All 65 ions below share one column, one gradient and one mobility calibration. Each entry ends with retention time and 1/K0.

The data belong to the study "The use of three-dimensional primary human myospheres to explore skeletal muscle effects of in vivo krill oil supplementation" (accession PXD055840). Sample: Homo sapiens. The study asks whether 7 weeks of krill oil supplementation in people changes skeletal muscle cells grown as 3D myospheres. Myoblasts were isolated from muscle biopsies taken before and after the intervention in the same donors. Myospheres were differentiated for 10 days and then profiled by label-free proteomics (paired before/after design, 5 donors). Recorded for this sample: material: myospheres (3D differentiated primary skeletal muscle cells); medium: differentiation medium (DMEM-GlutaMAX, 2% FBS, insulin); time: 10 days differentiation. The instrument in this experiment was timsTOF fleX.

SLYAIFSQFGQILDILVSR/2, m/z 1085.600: 42.2 min, 1/K0 1.240
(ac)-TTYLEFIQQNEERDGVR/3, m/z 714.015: 37.2 min, 1/K0 0.879
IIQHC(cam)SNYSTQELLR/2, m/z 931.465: 19.3 min, 1/K0 1.112
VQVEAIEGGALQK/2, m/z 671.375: 21.5 min, 1/K0 0.952
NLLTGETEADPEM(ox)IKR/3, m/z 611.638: 20.4 min, 1/K0 0.874
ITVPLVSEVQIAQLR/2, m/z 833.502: 37.8 min, 1/K0 1.081
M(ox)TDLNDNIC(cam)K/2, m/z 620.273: 8.9 min, 1/K0 0.874
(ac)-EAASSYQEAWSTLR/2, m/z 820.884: 27.8 min, 1/K0 1.043
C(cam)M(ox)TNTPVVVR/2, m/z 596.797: 13.1 min, 1/K0 0.864
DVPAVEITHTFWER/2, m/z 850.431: 34.1 min, 1/K0 1.118
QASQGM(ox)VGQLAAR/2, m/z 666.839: 12.1 min, 1/K0 0.917
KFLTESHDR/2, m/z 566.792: 6.5 min, 1/K0 0.857
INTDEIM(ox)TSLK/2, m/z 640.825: 21.4 min, 1/K0 0.939
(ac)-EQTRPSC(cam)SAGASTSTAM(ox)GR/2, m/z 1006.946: 20.6 min, 1/K0 1.118
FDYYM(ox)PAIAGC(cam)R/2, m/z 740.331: 25.7 min, 1/K0 0.962
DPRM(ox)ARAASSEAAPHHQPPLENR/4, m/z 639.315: 13.1 min, 1/K0 0.876
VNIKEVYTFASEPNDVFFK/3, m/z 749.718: 35.7 min, 1/K0 0.889
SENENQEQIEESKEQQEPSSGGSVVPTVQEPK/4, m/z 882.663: 18.7 min, 1/K0 1.050
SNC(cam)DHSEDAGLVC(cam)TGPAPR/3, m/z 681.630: 14.5 min, 1/K0 0.895
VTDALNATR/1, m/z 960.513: 10.7 min, 1/K0 1.275
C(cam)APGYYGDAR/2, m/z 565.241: 11.1 min, 1/K0 0.860
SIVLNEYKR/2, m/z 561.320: 14.8 min, 1/K0 0.887
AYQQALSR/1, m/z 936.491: 9.7 min, 1/K0 1.275
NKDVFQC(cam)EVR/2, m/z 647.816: 13.2 min, 1/K0 0.899
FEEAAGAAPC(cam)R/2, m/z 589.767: 10.9 min, 1/K0 0.858
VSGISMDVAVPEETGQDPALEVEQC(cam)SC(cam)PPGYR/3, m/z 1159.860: 33.5 min, 1/K0 1.076
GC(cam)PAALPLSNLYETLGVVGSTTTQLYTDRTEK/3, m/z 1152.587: 42.0 min, 1/K0 1.269
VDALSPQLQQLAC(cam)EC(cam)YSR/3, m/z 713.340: 32.2 min, 1/K0 0.859
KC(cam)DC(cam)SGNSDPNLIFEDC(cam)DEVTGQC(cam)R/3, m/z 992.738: 25.8 min, 1/K0 0.968
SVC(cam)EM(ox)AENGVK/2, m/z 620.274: 8.9 min, 1/K0 0.875
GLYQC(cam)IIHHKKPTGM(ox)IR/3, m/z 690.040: 21.0 min, 1/K0 0.942
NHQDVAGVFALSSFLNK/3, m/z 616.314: 36.8 min, 1/K0 0.898
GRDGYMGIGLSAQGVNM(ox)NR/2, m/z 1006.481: 26.3 min, 1/K0 1.137
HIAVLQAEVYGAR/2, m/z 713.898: 22.1 min, 1/K0 1.001
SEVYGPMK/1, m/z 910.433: 13.0 min, 1/K0 1.272
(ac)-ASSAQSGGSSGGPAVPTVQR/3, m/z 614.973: 19.1 min, 1/K0 0.884
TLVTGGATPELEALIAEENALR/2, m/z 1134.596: 40.6 min, 1/K0 1.226
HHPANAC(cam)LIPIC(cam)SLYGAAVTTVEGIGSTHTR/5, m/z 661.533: 38.6 min, 1/K0 0.945
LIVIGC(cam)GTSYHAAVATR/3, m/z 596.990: 23.3 min, 1/K0 0.868
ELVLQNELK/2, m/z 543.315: 17.6 min, 1/K0 0.859
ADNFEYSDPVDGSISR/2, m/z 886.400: 24.5 min, 1/K0 1.047
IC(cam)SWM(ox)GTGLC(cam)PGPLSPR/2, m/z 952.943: 30.3 min, 1/K0 1.114
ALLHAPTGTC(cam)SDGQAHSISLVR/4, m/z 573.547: 21.3 min, 1/K0 0.876
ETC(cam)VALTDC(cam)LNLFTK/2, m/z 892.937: 36.3 min, 1/K0 1.098
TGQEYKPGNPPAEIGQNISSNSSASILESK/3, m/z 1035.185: 25.7 min, 1/K0 1.047
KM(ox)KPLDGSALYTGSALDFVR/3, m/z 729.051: 29.7 min, 1/K0 0.900
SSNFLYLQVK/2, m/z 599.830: 30.4 min, 1/K0 0.905
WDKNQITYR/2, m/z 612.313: 14.3 min, 1/K0 0.900
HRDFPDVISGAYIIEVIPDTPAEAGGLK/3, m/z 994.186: 37.8 min, 1/K0 1.035
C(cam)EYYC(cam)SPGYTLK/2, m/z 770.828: 21.6 min, 1/K0 0.993
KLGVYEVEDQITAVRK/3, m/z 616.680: 24.3 min, 1/K0 0.862
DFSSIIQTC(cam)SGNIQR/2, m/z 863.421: 30.8 min, 1/K0 1.051
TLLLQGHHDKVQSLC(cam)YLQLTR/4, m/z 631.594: 26.7 min, 1/K0 0.869
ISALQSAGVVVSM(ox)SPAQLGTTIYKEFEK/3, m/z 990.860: 39.7 min, 1/K0 1.043
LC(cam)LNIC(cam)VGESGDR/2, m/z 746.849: 28.0 min, 1/K0 0.968
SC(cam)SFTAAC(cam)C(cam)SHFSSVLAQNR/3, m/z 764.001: 24.8 min, 1/K0 0.912
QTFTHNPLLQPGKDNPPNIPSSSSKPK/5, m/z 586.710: 19.5 min, 1/K0 0.897
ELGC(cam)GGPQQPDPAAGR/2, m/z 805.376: 13.6 min, 1/K0 1.014
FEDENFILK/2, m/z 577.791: 28.8 min, 1/K0 0.891
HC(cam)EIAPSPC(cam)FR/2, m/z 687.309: 16.3 min, 1/K0 0.927
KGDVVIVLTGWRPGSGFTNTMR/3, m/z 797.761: 32.7 min, 1/K0 0.954
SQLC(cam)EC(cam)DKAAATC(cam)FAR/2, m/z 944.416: 16.0 min, 1/K0 1.109
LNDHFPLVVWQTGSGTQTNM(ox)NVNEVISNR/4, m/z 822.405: 34.1 min, 1/K0 1.017
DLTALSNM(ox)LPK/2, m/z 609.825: 30.1 min, 1/K0 0.903
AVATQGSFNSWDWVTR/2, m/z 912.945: 34.0 min, 1/K0 1.089